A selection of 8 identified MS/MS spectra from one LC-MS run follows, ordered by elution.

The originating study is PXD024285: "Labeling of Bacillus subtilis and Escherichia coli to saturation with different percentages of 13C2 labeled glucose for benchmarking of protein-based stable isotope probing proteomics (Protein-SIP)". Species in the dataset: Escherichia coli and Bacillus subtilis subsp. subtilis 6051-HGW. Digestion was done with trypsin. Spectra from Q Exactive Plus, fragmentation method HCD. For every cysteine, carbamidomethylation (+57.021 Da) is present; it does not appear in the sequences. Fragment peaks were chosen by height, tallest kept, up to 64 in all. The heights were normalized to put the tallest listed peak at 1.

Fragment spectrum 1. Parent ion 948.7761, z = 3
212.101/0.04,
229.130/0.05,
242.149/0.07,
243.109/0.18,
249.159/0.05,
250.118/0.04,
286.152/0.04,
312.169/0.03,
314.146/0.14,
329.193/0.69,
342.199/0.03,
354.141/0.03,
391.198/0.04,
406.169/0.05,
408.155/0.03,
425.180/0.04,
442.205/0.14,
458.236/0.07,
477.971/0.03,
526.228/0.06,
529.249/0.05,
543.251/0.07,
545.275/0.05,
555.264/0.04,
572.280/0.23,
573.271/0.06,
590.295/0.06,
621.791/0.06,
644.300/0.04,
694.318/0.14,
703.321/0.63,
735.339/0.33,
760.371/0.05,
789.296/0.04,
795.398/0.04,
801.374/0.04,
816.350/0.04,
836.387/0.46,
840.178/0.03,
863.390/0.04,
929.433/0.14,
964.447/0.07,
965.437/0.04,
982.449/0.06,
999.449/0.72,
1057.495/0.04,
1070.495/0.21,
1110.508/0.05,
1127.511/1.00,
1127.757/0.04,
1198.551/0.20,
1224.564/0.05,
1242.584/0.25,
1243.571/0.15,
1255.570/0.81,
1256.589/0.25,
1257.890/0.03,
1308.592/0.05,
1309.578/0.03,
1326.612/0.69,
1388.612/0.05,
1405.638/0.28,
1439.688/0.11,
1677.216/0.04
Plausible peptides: {"AGNAQTTGDLAGANYIAGAGAYTYNEPGR": "99%"}
Calculated monoisotopic mass: 2843.3111 Da | Precursor mass error: -1.6 ppm | Explained intensity: 77% | Cleavages seen: 21 of 28 | Species: Escherichia coli | Neutral mass: 2843.306 Da | Residues the ladder does not order: A1-N3, G8-D9, A11-G12, A13-N14, P27-R29
Fragment annotation:
212.101/0.04 unassigned,
229.130/0.05 unassigned,
242.149/0.07 internal LAG,
243.109/0.18 b3,
249.159/0.05 unassigned,
250.118/0.04 unassigned,
286.152/0.04 a4,
312.169/0.03 y3-17,
314.146/0.14 b4,
329.193/0.69 y3,
342.199/0.03 unassigned,
354.141/0.03 unassigned,
391.198/0.04 internal NYI,
406.169/0.05 internal GANY,
408.155/0.03 unassigned,
425.180/0.04 b5-17,
442.205/0.14 b5,
458.236/0.07 y4,
477.971/0.03 unassigned,
526.228/0.06 b6-17,
529.249/0.05 unassigned,
543.251/0.07 b6,
545.275/0.05 unassigned,
555.264/0.04 unassigned,
572.280/0.23 y5,
573.271/0.06 unassigned,
590.295/0.06 unassigned,
621.791/0.06 unassigned,
644.300/0.04 b7,
694.318/0.14 unassigned,
703.321/0.63 unassigned,
735.339/0.33 y6,
760.371/0.05 unassigned,
789.296/0.04 unassigned,
795.398/0.04 unassigned,
801.374/0.04 unassigned,
816.350/0.04 b9,
836.387/0.46 y7,
840.178/0.03 unassigned,
863.390/0.04 unassigned,
929.433/0.14 b10,
964.447/0.07 unassigned,
965.437/0.04 unassigned,
982.449/0.06 b11-18,
999.449/0.72 y8,
1057.495/0.04 b12,
1070.495/0.21 y9,
1110.508/0.05 b13-18,
1127.511/1.00 y10,
1127.757/0.04 unassigned,
1198.551/0.20 y11,
1224.564/0.05 b14-18,
1242.584/0.25 b14,
1243.571/0.15 unassigned,
1255.570/0.81 y12,
1256.589/0.25 unassigned,
1257.890/0.03 unassigned,
1308.592/0.05 y13-18,
1309.578/0.03 y13-17,
1326.612/0.69 y13,
1388.612/0.05 b15-17,
1405.638/0.28 b15,
1439.688/0.11 y14,
1677.216/0.04 unassigned

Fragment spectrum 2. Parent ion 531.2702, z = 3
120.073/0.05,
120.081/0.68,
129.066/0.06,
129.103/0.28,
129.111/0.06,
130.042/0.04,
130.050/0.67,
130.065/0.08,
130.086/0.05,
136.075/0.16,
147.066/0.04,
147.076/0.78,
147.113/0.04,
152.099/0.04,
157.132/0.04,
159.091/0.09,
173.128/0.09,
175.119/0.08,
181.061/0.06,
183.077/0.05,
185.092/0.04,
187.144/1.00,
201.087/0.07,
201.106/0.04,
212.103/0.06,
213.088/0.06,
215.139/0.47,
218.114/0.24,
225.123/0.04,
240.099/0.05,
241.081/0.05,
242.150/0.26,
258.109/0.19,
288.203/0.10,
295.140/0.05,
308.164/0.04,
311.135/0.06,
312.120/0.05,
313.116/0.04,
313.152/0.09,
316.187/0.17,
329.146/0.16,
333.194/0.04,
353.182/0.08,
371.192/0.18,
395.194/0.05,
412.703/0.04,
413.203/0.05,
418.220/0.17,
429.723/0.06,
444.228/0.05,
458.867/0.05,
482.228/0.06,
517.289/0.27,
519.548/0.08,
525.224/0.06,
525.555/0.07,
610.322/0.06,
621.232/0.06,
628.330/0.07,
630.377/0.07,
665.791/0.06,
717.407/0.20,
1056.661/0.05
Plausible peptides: {"TLTPTNFTQLQEAQ": "90%"}
Calculated monoisotopic mass: 1590.7890 Da | Precursor mass error: -0.1 ppm | Explained intensity: 62% | Cleavages seen: 5 of 13 | Species: Escherichia coli | Neutral mass: 1590.789 Da | Residues the ladder does not order: T1-L2, P4-N6, F7-E12
Fragment annotation:
120.073/0.05 unassigned,
120.081/0.68 immonium F,
129.066/0.06 y1-18,
129.103/0.28 unassigned,
129.111/0.06 unassigned,
130.042/0.04 unassigned,
130.050/0.67 y1-17,
130.065/0.08 unassigned,
130.086/0.05 unassigned,
136.075/0.16 unassigned,
147.066/0.04 unassigned,
147.076/0.78 y1,
147.113/0.04 unassigned,
152.099/0.04 unassigned,
157.132/0.04 unassigned,
159.091/0.09 unassigned,
173.128/0.09 unassigned,
175.119/0.08 unassigned,
181.061/0.06 unassigned,
183.077/0.05 unassigned,
185.092/0.04 unassigned,
187.144/1.00 a2,
201.087/0.07 y2-17,
201.106/0.04 unassigned,
212.103/0.06 unassigned,
213.088/0.06 unassigned,
215.139/0.47 b2,
218.114/0.24 y2,
225.123/0.04 unassigned,
240.099/0.05 internal QE-18,
241.081/0.05 unassigned,
242.150/0.26 internal QL,
258.109/0.19 internal QE,
288.203/0.10 unassigned,
295.140/0.05 internal PTN-18,
308.164/0.04 unassigned,
311.135/0.06 unassigned,
312.120/0.05 unassigned,
313.116/0.04 unassigned,
313.152/0.09 internal PTN,
316.187/0.17 b3,
329.146/0.16 y3-18,
333.194/0.04 unassigned,
353.182/0.08 internal LQE-18,
371.192/0.18 internal LQE,
395.194/0.05 unassigned,
412.703/0.04 unassigned,
413.203/0.05 unassigned,
418.220/0.17 unassigned,
429.723/0.06 unassigned,
444.228/0.05 unassigned,
458.867/0.05 unassigned,
482.228/0.06 unassigned,
517.289/0.27 unassigned,
519.548/0.08 unassigned,
525.224/0.06 unassigned,
525.555/0.07 unassigned,
610.322/0.06 b6-18,
621.232/0.06 unassigned,
628.330/0.07 b6,
630.377/0.07 unassigned,
665.791/0.06 unassigned,
717.407/0.20 unassigned,
1056.661/0.05 unassigned

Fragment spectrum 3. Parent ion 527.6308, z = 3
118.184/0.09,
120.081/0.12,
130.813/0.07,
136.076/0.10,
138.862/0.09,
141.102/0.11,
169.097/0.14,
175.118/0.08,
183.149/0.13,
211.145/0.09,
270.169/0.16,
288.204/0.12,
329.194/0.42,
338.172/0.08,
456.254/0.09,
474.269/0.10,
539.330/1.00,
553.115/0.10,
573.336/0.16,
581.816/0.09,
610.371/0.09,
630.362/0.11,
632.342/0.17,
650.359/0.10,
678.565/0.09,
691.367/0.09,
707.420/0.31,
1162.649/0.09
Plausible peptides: {"[-17.0265]-QLPPPASLSPAPLPGR": "90%"}
Calculated monoisotopic mass: 1579.8722 Da | Precursor mass error: -1.0 ppm | Explained intensity: 62% | Cleavages seen: 7 of 15 | Species: Escherichia coli | Neutral mass: 1579.871 Da | Residues the ladder does not order: Q1-P3, P5-S9, P12-L13, P14-G15
Fragment annotation:
118.184/0.09 unassigned,
120.081/0.12 unassigned,
130.813/0.07 unassigned,
136.076/0.10 unassigned,
138.862/0.09 unassigned,
141.102/0.11 internal PA-28,
169.097/0.14 internal PA,
175.118/0.08 y1,
183.149/0.13 internal LP-28,
211.145/0.09 internal LP,
270.169/0.16 y5^2+,
288.204/0.12 unassigned,
329.194/0.42 y3,
338.172/0.08 unassigned,
456.254/0.09 unassigned,
474.269/0.10 unassigned,
539.330/1.00 y5,
553.115/0.10 unassigned,
573.336/0.16 unassigned,
581.816/0.09 unassigned,
610.371/0.09 y6,
630.362/0.11 y13^2+,
632.342/0.17 unassigned,
650.359/0.10 unassigned,
678.565/0.09 unassigned,
691.367/0.09 unassigned,
707.420/0.31 y7,
1162.649/0.09 y12

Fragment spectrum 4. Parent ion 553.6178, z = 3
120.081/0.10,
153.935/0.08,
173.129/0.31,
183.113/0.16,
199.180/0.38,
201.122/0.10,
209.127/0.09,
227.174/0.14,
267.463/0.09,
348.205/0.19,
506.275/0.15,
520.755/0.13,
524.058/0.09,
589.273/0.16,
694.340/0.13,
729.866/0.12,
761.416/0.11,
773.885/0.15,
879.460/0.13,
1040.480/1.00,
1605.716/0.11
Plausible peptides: {"ISAPLHPPYFCQTK": "90%"}
Calculated monoisotopic mass: 1657.8286 Da | Precursor mass error: +1.8 ppm | Explained intensity: 50% | Cleavages seen: 4 of 13 | Species: Escherichia coli | Neutral mass: 1657.832 Da | Residues the ladder does not order: I1-S2, P4-L5, P7-K14
Fragment annotation:
120.081/0.10 immonium F,
153.935/0.08 unassigned,
173.129/0.31 a2,
183.113/0.16 b2-18,
199.180/0.38 unassigned,
201.122/0.10 b2,
209.127/0.09 unassigned,
227.174/0.14 unassigned,
267.463/0.09 unassigned,
348.205/0.19 unassigned,
506.275/0.15 unassigned,
520.755/0.13 unassigned,
524.058/0.09 unassigned,
589.273/0.16 y9^2+,
694.340/0.13 y11^2+,
729.866/0.12 unassigned,
761.416/0.11 unassigned,
773.885/0.15 unassigned,
879.460/0.13 unassigned,
1040.480/1.00 y8,
1605.716/0.11 unassigned

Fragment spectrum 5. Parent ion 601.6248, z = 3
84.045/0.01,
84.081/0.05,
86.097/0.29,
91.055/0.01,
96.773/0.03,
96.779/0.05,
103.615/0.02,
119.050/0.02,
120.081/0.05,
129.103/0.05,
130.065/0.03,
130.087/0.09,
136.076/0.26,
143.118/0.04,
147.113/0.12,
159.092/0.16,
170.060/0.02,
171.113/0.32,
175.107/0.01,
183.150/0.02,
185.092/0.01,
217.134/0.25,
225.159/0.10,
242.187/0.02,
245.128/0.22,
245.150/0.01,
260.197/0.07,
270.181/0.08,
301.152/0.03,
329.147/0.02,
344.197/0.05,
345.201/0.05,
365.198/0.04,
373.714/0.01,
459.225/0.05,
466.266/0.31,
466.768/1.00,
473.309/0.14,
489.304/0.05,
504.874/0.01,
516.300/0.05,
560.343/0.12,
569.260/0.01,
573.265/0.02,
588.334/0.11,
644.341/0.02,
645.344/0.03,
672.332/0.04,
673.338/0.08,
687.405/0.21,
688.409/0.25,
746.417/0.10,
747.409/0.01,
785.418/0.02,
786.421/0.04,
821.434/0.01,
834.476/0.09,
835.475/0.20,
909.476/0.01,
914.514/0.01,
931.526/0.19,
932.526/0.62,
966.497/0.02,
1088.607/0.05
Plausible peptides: {"TTADYVDAGYWAASAIK": "90%"}
Calculated monoisotopic mass: 1801.8523 Da | Precursor mass error: +0.2 ppm | Explained intensity: 24% | Cleavages seen: 7 of 16 | Species: Escherichia coli | Neutral mass: 1801.853 Da | Residues the ladder does not order: T1-A8, A13-A15
Fragment annotation:
84.045/0.01 unassigned,
84.081/0.05 immonium K-17,
86.097/0.29 immonium L/I,
91.055/0.01 unassigned,
96.773/0.03 unassigned,
96.779/0.05 unassigned,
103.615/0.02 unassigned,
119.050/0.02 unassigned,
120.081/0.05 unassigned,
129.103/0.05 y1-18,
130.065/0.03 unassigned,
130.087/0.09 y1-17,
136.076/0.26 immonium Y,
143.118/0.04 unassigned,
147.113/0.12 y1,
159.092/0.16 immonium W,
170.060/0.02 unassigned,
171.113/0.32 unassigned,
175.107/0.01 a2,
183.150/0.02 unassigned,
185.092/0.01 b2-18,
217.134/0.25 unassigned,
225.159/0.10 unassigned,
242.187/0.02 y2-18,
245.128/0.22 unassigned,
245.150/0.01 y5^2+,
260.197/0.07 y2,
270.181/0.08 unassigned,
301.152/0.03 internal AASA,
329.147/0.02 unassigned,
344.197/0.05 unassigned,
345.201/0.05 unassigned,
365.198/0.04 y7-17^2+,
373.714/0.01 y7^2+,
459.225/0.05 unassigned,
466.266/0.31 unassigned,
466.768/1.00 unassigned,
473.309/0.14 unassigned,
489.304/0.05 y5,
504.874/0.01 unassigned,
516.300/0.05 unassigned,
560.343/0.12 y6,
569.260/0.01 unassigned,
573.265/0.02 unassigned,
588.334/0.11 unassigned,
644.341/0.02 unassigned,
645.344/0.03 unassigned,
672.332/0.04 unassigned,
673.338/0.08 unassigned,
687.405/0.21 unassigned,
688.409/0.25 unassigned,
746.417/0.10 y7,
747.409/0.01 unassigned,
785.418/0.02 unassigned,
786.421/0.04 unassigned,
821.434/0.01 unassigned,
834.476/0.09 unassigned,
835.475/0.20 unassigned,
909.476/0.01 y8,
914.514/0.01 unassigned,
931.526/0.19 unassigned,
932.526/0.62 unassigned,
966.497/0.02 y9,
1088.607/0.05 unassigned
Looks chimeric with: IGVPFVDGGVIK [z=2] - 171.113: b2, 270.181: b3, 473.309: y5, 588.334: y6, 687.405: y7, 785.418: b8, 834.476: y8, 931.526: y9

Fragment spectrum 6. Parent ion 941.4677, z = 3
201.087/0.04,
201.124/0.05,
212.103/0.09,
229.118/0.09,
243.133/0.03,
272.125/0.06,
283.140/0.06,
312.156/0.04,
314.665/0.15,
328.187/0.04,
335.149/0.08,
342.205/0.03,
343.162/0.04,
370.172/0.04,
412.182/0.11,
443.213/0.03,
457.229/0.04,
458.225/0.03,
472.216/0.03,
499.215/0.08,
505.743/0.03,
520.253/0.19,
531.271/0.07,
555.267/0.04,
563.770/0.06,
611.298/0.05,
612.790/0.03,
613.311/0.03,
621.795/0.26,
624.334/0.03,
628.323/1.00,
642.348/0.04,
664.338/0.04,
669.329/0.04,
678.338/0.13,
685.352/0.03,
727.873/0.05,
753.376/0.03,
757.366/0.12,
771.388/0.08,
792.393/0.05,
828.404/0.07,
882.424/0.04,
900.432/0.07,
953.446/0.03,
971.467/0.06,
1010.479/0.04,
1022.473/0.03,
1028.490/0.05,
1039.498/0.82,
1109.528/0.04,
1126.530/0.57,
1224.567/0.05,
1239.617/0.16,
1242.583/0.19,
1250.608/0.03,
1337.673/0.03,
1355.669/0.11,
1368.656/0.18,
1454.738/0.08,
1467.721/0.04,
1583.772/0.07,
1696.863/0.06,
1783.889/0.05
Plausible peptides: {"EALEKAEEAGVDLVEISPNAEPPVCR": "99%"}
Calculated monoisotopic mass: 2821.3804 Da | Precursor mass error: +0.3 ppm | Explained intensity: 94% | Cleavages seen: 18 of 25 | Species: Escherichia coli | Neutral mass: 2821.381 Da | Residues the ladder does not order: E1-A2, L3-E4, K5-A6, V11-D12, P18-N19, P23-V24, C25-R26
Fragment annotation:
201.087/0.04 b2,
201.124/0.05 internal IS,
212.103/0.09 internal PN,
229.118/0.09 internal DL,
243.133/0.03 internal LE,
272.125/0.06 internal GVD,
283.140/0.06 internal PNA,
312.156/0.04 unassigned,
314.665/0.15 y5^2+,
328.187/0.04 internal VDL,
335.149/0.08 y2,
342.205/0.03 internal LVE,
343.162/0.04 internal AGVD,
370.172/0.04 internal SPNA,
412.182/0.11 internal PNAE,
443.213/0.03 b4,
457.229/0.04 internal DLVE,
458.225/0.03 internal EKAE,
472.216/0.03 unassigned,
499.215/0.08 unassigned,
505.743/0.03 b10-18^2+,
520.253/0.19 y9^2+,
531.271/0.07 y4,
555.267/0.04 unassigned,
563.770/0.06 y10^2+,
611.298/0.05 y5-17,
612.790/0.03 b12-18^2+,
613.311/0.03 unassigned,
621.795/0.26 b12^2+,
624.334/0.03 b6-18,
628.323/1.00 y5,
642.348/0.04 b6,
664.338/0.04 unassigned,
669.329/0.04 b13-18^2+,
678.338/0.13 b13^2+,
685.352/0.03 unassigned,
727.873/0.05 b14^2+,
753.376/0.03 b7-18,
757.366/0.12 y6,
771.388/0.08 b7,
792.393/0.05 b15^2+,
828.404/0.07 y7,
882.424/0.04 b8-18,
900.432/0.07 b8,
953.446/0.03 unassigned,
971.467/0.06 b9,
1010.479/0.04 b10-18,
1022.473/0.03 y9-17,
1028.490/0.05 b10,
1039.498/0.82 y9,
1109.528/0.04 unassigned,
1126.530/0.57 y10,
1224.567/0.05 b12-18,
1239.617/0.16 y11,
1242.583/0.19 b12,
1250.608/0.03 unassigned,
1337.673/0.03 unassigned,
1355.669/0.11 b13,
1368.656/0.18 y12,
1454.738/0.08 b14,
1467.721/0.04 y13,
1583.772/0.07 b15,
1696.863/0.06 b16,
1783.889/0.05 b17

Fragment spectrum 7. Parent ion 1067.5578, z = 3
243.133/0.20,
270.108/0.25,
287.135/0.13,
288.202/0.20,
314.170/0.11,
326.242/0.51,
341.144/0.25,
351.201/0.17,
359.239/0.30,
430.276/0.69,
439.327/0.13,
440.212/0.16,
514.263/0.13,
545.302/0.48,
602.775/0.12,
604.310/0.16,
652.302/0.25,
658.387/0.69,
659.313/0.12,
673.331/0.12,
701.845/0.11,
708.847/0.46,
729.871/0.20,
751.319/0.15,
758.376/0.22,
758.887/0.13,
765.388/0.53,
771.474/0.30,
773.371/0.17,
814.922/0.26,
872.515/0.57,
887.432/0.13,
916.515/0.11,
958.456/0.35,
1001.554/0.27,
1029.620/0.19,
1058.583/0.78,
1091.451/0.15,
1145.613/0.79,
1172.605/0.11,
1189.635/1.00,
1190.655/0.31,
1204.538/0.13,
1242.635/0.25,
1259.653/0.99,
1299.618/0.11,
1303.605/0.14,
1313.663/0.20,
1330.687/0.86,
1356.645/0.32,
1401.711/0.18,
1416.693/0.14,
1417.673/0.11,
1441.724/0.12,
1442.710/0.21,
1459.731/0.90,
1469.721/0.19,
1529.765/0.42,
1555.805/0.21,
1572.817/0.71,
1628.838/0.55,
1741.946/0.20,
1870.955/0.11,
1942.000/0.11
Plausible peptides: {"IVILPHQDLCPDGAVLEANSGETILDAALR": "99%"}
Calculated monoisotopic mass: 3199.6547 Da | Precursor mass error: -1.0 ppm | Explained intensity: 76% | Cleavages seen: 21 of 29 | Species: Escherichia coli | Neutral mass: 3199.652 Da | Residues the ladder does not order: I1-I3, P5-D8, L9-C10, P11-D12, L29-R30
Fragment annotation:
243.133/0.20 internal LE,
270.108/0.25 internal PDG,
287.135/0.13 unassigned,
288.202/0.20 y2,
314.170/0.11 internal LEA,
326.242/0.51 b3,
341.144/0.25 internal PDGA,
351.201/0.17 unassigned,
359.239/0.30 y3,
430.276/0.69 y4,
439.327/0.13 b4,
440.212/0.16 internal PDGAV,
514.263/0.13 unassigned,
545.302/0.48 y5,
602.775/0.12 unassigned,
604.310/0.16 unassigned,
652.302/0.25 unassigned,
658.387/0.69 y6,
659.313/0.12 unassigned,
673.331/0.12 unassigned,
701.845/0.11 unassigned,
708.847/0.46 unassigned,
729.871/0.20 b13^2+,
751.319/0.15 internal PHQDLC,
758.376/0.22 unassigned,
758.887/0.13 unassigned,
765.388/0.53 b14^2+,
771.474/0.30 y7,
773.371/0.17 unassigned,
814.922/0.26 b15^2+,
872.515/0.57 y8,
887.432/0.13 unassigned,
916.515/0.11 b8,
958.456/0.35 unassigned,
1001.554/0.27 y9,
1029.620/0.19 unassigned,
1058.583/0.78 y10,
1091.451/0.15 unassigned,
1145.613/0.79 y11,
1172.605/0.11 b10-17,
1189.635/1.00 b10,
1190.655/0.31 unassigned,
1204.538/0.13 unassigned,
1242.635/0.25 y12-17,
1259.653/0.99 y12,
1299.618/0.11 unassigned,
1303.605/0.14 unassigned,
1313.663/0.20 y13-17,
1330.687/0.86 y13,
1356.645/0.32 unassigned,
1401.711/0.18 b12,
1416.693/0.14 unassigned,
1417.673/0.11 unassigned,
1441.724/0.12 b13-17,
1442.710/0.21 y14-17,
1459.731/0.90 y14,
1469.721/0.19 unassigned,
1529.765/0.42 b14,
1555.805/0.21 y15-17,
1572.817/0.71 y15,
1628.838/0.55 b15,
1741.946/0.20 unassigned,
1870.955/0.11 b17,
1942.000/0.11 b18

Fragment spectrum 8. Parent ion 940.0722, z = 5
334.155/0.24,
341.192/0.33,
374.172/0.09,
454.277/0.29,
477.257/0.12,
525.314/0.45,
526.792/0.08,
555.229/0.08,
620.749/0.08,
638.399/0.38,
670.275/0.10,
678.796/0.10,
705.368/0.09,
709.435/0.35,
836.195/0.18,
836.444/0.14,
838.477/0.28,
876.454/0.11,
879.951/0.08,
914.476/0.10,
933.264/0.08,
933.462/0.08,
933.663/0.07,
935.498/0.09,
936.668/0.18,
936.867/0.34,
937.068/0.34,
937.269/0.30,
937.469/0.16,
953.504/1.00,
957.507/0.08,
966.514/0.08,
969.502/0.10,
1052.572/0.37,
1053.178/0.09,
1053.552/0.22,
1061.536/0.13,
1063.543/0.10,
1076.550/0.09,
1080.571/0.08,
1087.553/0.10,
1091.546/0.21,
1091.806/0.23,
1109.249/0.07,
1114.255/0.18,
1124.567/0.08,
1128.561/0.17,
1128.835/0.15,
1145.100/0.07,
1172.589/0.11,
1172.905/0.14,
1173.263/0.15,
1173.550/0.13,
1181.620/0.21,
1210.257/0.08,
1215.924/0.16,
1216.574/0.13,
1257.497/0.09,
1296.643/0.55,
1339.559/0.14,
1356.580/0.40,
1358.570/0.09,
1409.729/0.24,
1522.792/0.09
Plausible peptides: {"WFNTNYHYMVPEFVKGQQFKLTWTQLLDEVDEALALGHK": "90%"}
Calculated monoisotopic mass: 4695.3261 Da | Precursor mass error: -0.3 ppm | Explained intensity: 66% | Cleavages seen: 15 of 38 | Species: Escherichia coli | Neutral mass: 4695.325 Da | Residues the ladder does not order: W1-F2, N3-V10, P11-T22, T24-L26, G37-K39
Fragment annotation:
334.155/0.24 b2,
341.192/0.33 y3,
374.172/0.09 internal PEF,
454.277/0.29 y4,
477.257/0.12 y9^2+,
525.314/0.45 y5,
526.792/0.08 y10^2+,
555.229/0.08 b8-17^2+,
620.749/0.08 b9-17^2+,
638.399/0.38 y6,
670.275/0.10 b10-17^2+,
678.796/0.10 b10^2+,
705.368/0.09 y13^2+,
709.435/0.35 y7,
836.195/0.18 unassigned,
836.444/0.14 unassigned,
838.477/0.28 y8,
876.454/0.11 y16^2+,
879.951/0.08 unassigned,
914.476/0.10 unassigned,
933.264/0.08 unassigned,
933.462/0.08 unassigned,
933.663/0.07 unassigned,
935.498/0.09 y9-18,
936.668/0.18 precursor-17^5+,
936.867/0.34 precursor-17^5+ M+1,
937.068/0.34 precursor-17^5+ M+2,
937.269/0.30 precursor-17^5+ M+3,
937.469/0.16 unassigned,
953.504/1.00 y9,
957.507/0.08 unassigned,
966.514/0.08 unassigned,
969.502/0.10 y17^2+,
1052.572/0.37 y10,
1053.178/0.09 unassigned,
1053.552/0.22 unassigned,
1061.536/0.13 unassigned,
1063.543/0.10 unassigned,
1076.550/0.09 unassigned,
1080.571/0.08 unassigned,
1087.553/0.10 unassigned,
1091.546/0.21 unassigned,
1091.806/0.23 unassigned,
1109.249/0.07 unassigned,
1114.255/0.18 y29^3+,
1124.567/0.08 unassigned,
1128.561/0.17 unassigned,
1128.835/0.15 unassigned,
1145.100/0.07 unassigned,
1172.589/0.11 b28^3+,
1172.905/0.14 unassigned,
1173.263/0.15 unassigned,
1173.550/0.13 unassigned,
1181.620/0.21 y11,
1210.257/0.08 unassigned,
1215.924/0.16 unassigned,
1216.574/0.13 unassigned,
1257.497/0.09 unassigned,
1296.643/0.55 y12,
1339.559/0.14 b10-17,
1356.580/0.40 b10,
1358.570/0.09 unassigned,
1409.729/0.24 y13,
1522.792/0.09 unassigned